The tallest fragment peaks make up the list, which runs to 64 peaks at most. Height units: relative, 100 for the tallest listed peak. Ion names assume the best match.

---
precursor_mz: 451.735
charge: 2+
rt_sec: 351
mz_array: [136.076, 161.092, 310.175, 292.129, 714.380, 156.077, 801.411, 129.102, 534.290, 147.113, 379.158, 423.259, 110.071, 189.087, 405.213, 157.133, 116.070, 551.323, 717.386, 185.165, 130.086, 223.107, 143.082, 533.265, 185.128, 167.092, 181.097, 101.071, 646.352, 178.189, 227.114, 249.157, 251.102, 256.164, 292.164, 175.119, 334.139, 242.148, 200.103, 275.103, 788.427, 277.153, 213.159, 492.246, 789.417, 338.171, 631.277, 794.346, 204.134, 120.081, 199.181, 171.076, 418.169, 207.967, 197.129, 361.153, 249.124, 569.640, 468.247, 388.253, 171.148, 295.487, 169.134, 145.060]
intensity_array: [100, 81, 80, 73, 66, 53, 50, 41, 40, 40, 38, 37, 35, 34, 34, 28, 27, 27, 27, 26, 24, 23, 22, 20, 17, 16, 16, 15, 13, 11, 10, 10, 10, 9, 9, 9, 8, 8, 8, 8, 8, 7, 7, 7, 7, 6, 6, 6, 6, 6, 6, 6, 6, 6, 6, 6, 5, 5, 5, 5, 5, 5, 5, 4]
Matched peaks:
mz,ion
136.076,immonium Y
161.092,a2+
310.175,y2+
292.129,YQ internal
714.380,y5+
801.411,y6+
129.102,y1-H2O+
534.290,y4-NH3+
147.113,y1+
379.158,SYQ internal
423.259,y3+
189.087,b2+
405.213,YQI internal
551.323,y4+
130.086,y1-NH3+
223.107,SY-CO internal
101.071,immonium Q
249.157,IY-CO internal
251.102,SY internal
292.164,y2-H2O+
334.139,b3-H2O+
242.148,QI internal
277.153,IY internal
492.246,SYQI internal
171.076,b2-H2O+
Likeliest peptide: TSYQIYK (confidence 99%)
Mods: none | Calculated monoisotopic mass: 901.4545 Da | Matched intensity: 65% | Backbone bonds with an ion: 6 of 6 | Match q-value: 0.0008 | Residues the ladder does not order: none

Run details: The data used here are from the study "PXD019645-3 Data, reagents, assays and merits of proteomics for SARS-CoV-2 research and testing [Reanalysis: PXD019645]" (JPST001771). Sample conditions: material: cells. Enzyme: trypsin. Instrument: Orbitrap Fusion Lumos.